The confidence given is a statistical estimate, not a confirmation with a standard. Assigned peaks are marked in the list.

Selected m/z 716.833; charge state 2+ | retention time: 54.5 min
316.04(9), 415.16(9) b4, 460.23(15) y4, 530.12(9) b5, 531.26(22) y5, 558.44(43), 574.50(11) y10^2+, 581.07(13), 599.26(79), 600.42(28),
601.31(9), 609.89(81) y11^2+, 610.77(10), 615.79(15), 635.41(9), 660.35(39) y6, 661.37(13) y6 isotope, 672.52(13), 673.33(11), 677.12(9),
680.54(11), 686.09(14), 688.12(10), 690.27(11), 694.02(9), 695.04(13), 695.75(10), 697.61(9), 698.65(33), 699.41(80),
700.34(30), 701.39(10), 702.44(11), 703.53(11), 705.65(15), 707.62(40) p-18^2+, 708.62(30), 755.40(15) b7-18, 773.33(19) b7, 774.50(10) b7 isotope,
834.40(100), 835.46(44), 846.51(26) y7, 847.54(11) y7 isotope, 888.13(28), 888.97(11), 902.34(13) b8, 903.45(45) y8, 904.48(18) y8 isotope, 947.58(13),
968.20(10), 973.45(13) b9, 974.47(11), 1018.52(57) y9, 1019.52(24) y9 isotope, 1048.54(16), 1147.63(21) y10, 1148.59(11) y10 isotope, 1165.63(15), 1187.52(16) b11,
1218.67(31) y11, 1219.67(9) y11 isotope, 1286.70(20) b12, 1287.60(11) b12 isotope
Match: DVAEDGWEADVVK - 99%
Modified residues: none | Elemental formula: C62H93N15O24 | Calculated mass: 1431.6518 Da | Explained intensity: 43% | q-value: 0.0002 | Order taken from the database: D1-V2, D10-V11

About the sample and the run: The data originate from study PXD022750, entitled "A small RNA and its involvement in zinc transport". The sample material stems from Haloferax volcanii. The study characterises the small RNA s479 of the halophilic archaeon Haloferax volcanii by comparing a s479 deletion strain with the wild type. Triplicate cultures of each strain were split into cytosolic and membrane fractions, and each fraction was analysed by label-free GeLC-MS/MS to find proteins under s479 control. Experimental condition: strain: H66; genotype: wild type; material: cells; extract: cytosolic fraction; medium: Hv-Ca medium with uracil; time: exponential phase (OD650 0.6-0.74). The digestion used trypsin. MS instrument: LTQ Orbitrap Velos | fragmentation: CID. Fragment tolerance: 0.5 m/z.